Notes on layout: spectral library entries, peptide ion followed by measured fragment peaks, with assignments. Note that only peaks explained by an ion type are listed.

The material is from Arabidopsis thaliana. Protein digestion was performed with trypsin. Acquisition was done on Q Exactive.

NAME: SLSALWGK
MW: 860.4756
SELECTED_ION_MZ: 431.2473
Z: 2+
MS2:
	173.129 ... 100 [a(2)]
	661.369 ... 32 [y(6)]
	390.215 ... 25 [y(3)]
	159.092 ... 23 [immonium W]
	204.135 ... 15 [y(2)]
	201.124 ... 12 [b(2)]
	503.302 ... 9 [y(4)]
	129.103 ... 8 [y(1)-H2O]
	272.159 ... 7 [internal LSA]
	147.113 ... 7 [y(1)]
	574.338 ... 5 [y(5)]
	458.242 ... 4 [internal SALW]
	130.087 ... 4 [y(1)-NH3]
	300.171 ... 3 [internal LW]
	373.190 ... 3 [y(3)-NH3]
	159.078 ... 3 [internal SA]
	186.126 ... 3 [y(2)-H2O]
	270.146 ... 3 [b(3)-H2O]
	131.083 ... 2 [internal SA-CO]
	187.109 ... 1 [y(2)-NH3]
Confidence: secure

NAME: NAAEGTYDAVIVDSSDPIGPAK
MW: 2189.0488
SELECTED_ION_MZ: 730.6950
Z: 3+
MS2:
	582.364 ... 100 [y(6)]
	986.484 ... 70 [y(10)]
	372.226 ... 54 [y(4)]
	1085.553 ... 48 [y(11)]
	871.459 ... 32 [y(9)]
	186.089 ... 29 [b(2)]
	185.166 ... 23 [internal VI-CO]
	893.371 ... 22 [b(9)]
	315.202 ... 20 [y(3)]
	876.345 ... 19 [b(9)-NH3]
	158.094 ... 19 [a(2)]
	992.429 ... 19 [b(10)]
	784.425 ... 17 [y(8)]
	1198.639 ... 17 [y(12)]
	697.388 ... 16 [y(7)]
	822.334 ... 15 [b(8)]
	147.113 ... 15 [y(1)]
	257.125 ... 13 [b(3)]
	875.351 ... 12 [b(9)-H2O]
	129.103 ... 12 [y(1)-H2O]
	136.076 ... 12 [immonium Y]
	975.419 ... 11 [b(10)-NH3]
	213.160 ... 11 [internal VI]
	215.104 ... 5 [internal VD]
	436.257 ... 5 [internal PIGPA]
	974.417 ... 4 [b(10)-H2O]
	690.279 ... 4 [b(7)-NH3]
	130.087 ... 4 [y(1)-NH3]
	240.099 ... 4 [b(3)-NH3]
	804.323 ... 4 [b(8)-H2O]
	544.237 ... 4 [b(6)]
	328.188 ... 4 [internal IVD]
	169.098 ... 3 [internal PA]
	141.103 ... 3 [internal PA-CO]
	526.225 ... 3 [b(6)-H2O]
	127.086 ... 3 [internal GP-CO]
	155.082 ... 3 [internal GP]
	187.109 ... 3 [internal VD-CO]
Confidence: secure

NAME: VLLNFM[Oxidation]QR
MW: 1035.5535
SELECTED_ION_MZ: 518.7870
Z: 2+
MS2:
	760.414 ... 100 [y(6)-CH4SO]
	185.166 ... 97 [a(2)]
	213.161 ... 55 [b(2)]
	647.330 ... 51 [y(5)-CH4SO]
	824.409 ... 50 [y(6)]
	175.120 ... 45 [y(1)]
	120.082 ... 42 [immonium F]
	711.326 ... 40 [y(5)]
	597.284 ... 21 [y(4)]
	533.287 ... 16 [y(4)-CH4SO]
	873.494 ... 14 [y(7)-CH4SO]
	303.179 ... 7 [y(2)]
	158.094 ... 6 [y(1)-NH3]
	375.203 ... 5 [internal LNF]
Confidence: secure

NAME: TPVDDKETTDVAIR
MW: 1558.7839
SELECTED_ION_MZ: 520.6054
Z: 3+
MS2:
	775.436 ... 100 [y(7)]
	458.311 ... 81 [y(4)]
	904.483 ... 75 [y(8)]
	573.339 ... 73 [y(5)]
	674.388 ... 67 [y(6)]
	169.135 ... 66 [internal PV-CO]
	359.242 ... 62 [y(3)]
	171.114 ... 52 [a(2)]
	631.819 ... 51 [y(11)++]
	681.352 ... 44 [y(12)++]
	175.120 ... 42 [y(1)]
	199.109 ... 32 [b(2)]
	574.310 ... 31 [y(10)++]
	486.923 ... 28 [y(13)+++]
	197.129 ... 26 [internal PV]
	729.881 ... 18 [y(13)++]
	886.467 ... 17 [y(8)-H2O]
	516.792 ... 17 [y(9)++]
	622.810 ... 17 [y(11)-H2O++]
	244.130 ... 15 [internal DK]
	427.185 ... 14 [internal PVDD]
	288.205 ... 14 [y(2)]
	312.158 ... 14 [internal PVD]
	488.201 ... 11 [internal DDKE]
	187.108 ... 10 [internal VD-CO]
	1032.573 ... 9 [y(9)]
	1262.621 ... 9 [y(11)]
	565.295 ... 9 [y(10)-H2O++]
	672.343 ... 9 [y(12)-H2O++]
	373.174 ... 8 [internal DKE]
	1147.593 ... 8 [y(10)]
	555.282 ... 8 [internal PVDDK]
	181.098 ... 8 [b(2)-H2O]
	359.159 ... 7 [internal DDK]
	298.178 ... 7 [b(3)]
	158.093 ... 7 [y(1)-NH3]
	413.204 ... 6 [b(4)]
	393.189 ... 6 [b(7)++]
	217.083 ... 4 [internal TD]
	757.427 ... 4 [y(7)-H2O]
	271.177 ... 4 [y(2)-NH3]
	215.103 ... 4 [internal VD]
	185.129 ... 3 [internal AI]
	286.141 ... 3 [internal DVA]
	384.187 ... 3 [b(7)-H2O++]
	684.321 ... 3 [internal PVDDKE]
	258.146 ... 3 [internal KE]
Confidence: secure

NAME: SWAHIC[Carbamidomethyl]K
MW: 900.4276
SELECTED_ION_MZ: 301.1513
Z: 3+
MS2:
	159.093 ... 100 [immonium W]
	279.149 ... 96 [y(4)++]
	307.144 ... 82 [y(2)]
	129.103 ... 71 [y(1)-H2O]
	420.230 ... 63 [y(3)]
	147.114 ... 56 [y(1)]
	246.126 ... 55 [a(2)]
	314.667 ... 43 [y(5)++]
	130.087 ... 40 [y(1)-NH3]
	322.189 ... 29 [internal AHI]
	557.291 ... 29 [y(4)]
	274.120 ... 26 [b(2)]
	399.192 ... 24 [y(6)-NH3++]
	628.324 ... 22 [y(5)]
	289.132 ... 8 [y(2)-H2O]
	482.216 ... 7 [b(4)]
	395.185 ... 7 [internal WAH]
	256.109 ... 5 [b(2)-H2O]
	133.043 ... 4 [immonium C(cam)]
	508.269 ... 4 [internal WAHI]
Confidence: secure

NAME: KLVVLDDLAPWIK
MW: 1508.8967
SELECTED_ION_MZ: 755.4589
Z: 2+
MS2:
	129.103 ... 100 [y(1)-H2O]
	543.332 ... 93 [y(4)]
	1070.594 ... 33 [y(9)]
	1169.662 ... 31 [y(10)]
	967.591 ... 29 [b(9)]
	957.509 ... 25 [y(8)]
	147.113 ... 24 [y(1)]
	260.198 ... 21 [y(2)]
	341.256 ... 19 [b(3)]
	130.087 ... 17 [y(1)-NH3]
	242.187 ... 16 [b(2)]
	397.224 ... 16 [internal PWI]
	323.245 ... 15 [b(3)-H2O]
	440.327 ... 15 [b(4)]
	614.373 ... 15 [y(5)]
	842.496 ... 14 [y(7)]
	727.455 ... 11 [y(6)]
	224.177 ... 11 [b(2)-H2O]
	446.276 ... 10 [y(3)]
	1250.727 ... 9 [b(11)]
	1381.824 ... 8 [y(12)]
	553.412 ... 8 [b(5)]
	412.329 ... 7 [a(4)]
	783.455 ... 7 [b(7)]
	1251.712 ... 7 [y(11)-NH3]
	159.092 ... 7 [immonium W]
	313.260 ... 6 [a(3)]
	896.540 ... 6 [b(8)]
	225.160 ... 6 [b(2)-NH3]
Confidence: secure